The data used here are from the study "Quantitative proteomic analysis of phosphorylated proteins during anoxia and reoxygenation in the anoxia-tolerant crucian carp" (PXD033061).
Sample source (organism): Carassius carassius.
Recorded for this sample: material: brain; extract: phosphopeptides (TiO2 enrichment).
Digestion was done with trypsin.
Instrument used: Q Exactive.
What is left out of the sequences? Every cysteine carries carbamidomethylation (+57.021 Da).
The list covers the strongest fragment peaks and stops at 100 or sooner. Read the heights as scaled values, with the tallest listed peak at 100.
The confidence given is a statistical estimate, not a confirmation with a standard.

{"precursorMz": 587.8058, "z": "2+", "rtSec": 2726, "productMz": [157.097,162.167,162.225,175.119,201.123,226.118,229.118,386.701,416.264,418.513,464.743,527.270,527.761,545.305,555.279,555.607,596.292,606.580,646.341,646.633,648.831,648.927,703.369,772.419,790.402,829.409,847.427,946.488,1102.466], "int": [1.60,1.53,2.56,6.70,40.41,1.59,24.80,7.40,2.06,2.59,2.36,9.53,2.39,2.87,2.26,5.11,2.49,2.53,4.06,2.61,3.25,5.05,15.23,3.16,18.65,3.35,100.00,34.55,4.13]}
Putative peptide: DIVGSGTELQR
Reliability: very strong, 99%
Elemental formula: C48H83N15O19 | Calculated mass: 1173.5990 Da | Bonds covered: 8 of 10 | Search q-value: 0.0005 | Protein match: BCAS3 microtubule associated cell migration factor (bcas3, A0A6P6LCD8) | Position in protein: 871-881 | Measured neutral mass: 1173.597 Da | Order taken from the database: D1-I2, L9-Q10
Peaks accounted for:
| m/z | ion |
|---|---|
| 175.12 | y1 |
| 416.26 | y3 |
| 545.31 | y4 |
| 646.34 | y5 |
| 703.37 | y6 |
| 790.40 | y7 |
| 847.43 | y8 |
| 946.49 | y9 |
| 229.12 | b2 |
| 386.70 | y7-H2O 2+ |
| 829.41 | y8-H2O |
| 464.74 | y9-H2O 2+ |
| 201.12 | a2 |
| 157.10 | int. VG |